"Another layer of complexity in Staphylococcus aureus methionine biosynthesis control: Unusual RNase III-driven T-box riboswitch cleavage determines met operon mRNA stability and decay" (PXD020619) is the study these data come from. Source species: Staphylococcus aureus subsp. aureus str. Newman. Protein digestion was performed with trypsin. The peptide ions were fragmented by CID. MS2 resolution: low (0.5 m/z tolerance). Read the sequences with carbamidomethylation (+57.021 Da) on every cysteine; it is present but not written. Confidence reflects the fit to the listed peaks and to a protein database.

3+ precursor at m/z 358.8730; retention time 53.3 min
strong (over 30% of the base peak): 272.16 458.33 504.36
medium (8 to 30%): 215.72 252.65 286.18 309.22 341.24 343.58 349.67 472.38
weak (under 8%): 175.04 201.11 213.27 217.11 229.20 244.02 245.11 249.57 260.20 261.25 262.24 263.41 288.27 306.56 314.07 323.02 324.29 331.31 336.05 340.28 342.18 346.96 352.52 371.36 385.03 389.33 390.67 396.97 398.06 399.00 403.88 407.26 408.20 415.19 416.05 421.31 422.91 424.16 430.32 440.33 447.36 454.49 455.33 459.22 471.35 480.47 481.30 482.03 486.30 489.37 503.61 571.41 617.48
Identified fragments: 260.20 (y2), 389.33 (y3), 504.36 (y4), 252.65 (y4²⁺), 617.48 (y5), 309.22 (y5²⁺), 458.33 (b4), 571.41 (b5), 286.18 (b5²⁺), 343.58 (b6²⁺), 459.22 (b4 M+1)
Peptide matches: {"SKEIIDELK": 0.99}
Modified residues: none | Mass error: +0.3 ppm | Explained intensity: 48% | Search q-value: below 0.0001 | From protein: Translation initiation factor IF-2 (infB, A6QGG8)